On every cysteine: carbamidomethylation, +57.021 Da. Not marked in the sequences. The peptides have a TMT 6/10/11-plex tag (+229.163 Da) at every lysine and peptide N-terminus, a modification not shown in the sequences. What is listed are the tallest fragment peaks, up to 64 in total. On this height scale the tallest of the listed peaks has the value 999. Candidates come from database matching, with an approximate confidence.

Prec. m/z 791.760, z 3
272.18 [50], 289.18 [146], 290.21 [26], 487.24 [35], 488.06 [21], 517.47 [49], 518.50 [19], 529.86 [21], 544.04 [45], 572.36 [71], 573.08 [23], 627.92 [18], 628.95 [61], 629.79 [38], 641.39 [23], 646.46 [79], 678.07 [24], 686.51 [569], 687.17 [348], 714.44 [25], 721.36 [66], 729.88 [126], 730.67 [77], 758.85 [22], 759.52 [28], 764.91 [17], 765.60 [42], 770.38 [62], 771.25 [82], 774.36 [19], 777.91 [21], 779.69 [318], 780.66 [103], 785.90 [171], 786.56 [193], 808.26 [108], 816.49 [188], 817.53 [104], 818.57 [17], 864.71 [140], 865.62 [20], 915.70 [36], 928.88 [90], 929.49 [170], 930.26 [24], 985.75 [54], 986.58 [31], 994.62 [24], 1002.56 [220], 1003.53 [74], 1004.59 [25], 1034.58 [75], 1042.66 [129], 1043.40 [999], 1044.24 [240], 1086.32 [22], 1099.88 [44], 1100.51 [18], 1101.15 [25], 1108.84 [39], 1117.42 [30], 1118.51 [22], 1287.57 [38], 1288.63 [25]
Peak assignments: [(289.18, "y2"), (517.47, "y4"), (646.46, "y5"), (759.52, "y6"), (816.49, "y7"), (915.70, "y8"), (1002.56, "y9"), (1287.57, "y12"), (994.62, "y18++"), (544.04, "b7++"), (572.36, "b8++"), (628.95, "b9++"), (686.51, "b10++"), (729.88, "b11++"), (779.69, "b12++"), (808.26, "b13++"), (864.71, "b14++"), (929.49, "b15++"), (1043.40, "b17++"), (272.18, "y2-NH3"), (714.44, "b4-NH3"), (785.90, "precursor-H2O+++"), (518.50, "y4 iso1"), (817.53, "y7 iso1"), (1003.53, "y9 iso1"), (1288.63, "y12 iso1")]
Best candidate: RPFTQNLGLDSVGIELDNR (0.99)
Cleavages seen: 11 of 18
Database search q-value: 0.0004

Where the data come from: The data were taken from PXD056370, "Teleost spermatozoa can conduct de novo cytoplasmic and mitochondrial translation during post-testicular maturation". Sample species: Sparus aurata. enzyme=trypsin. Spectra were acquired by CID fragmentation. Fragment tolerance: 0.5 m/z.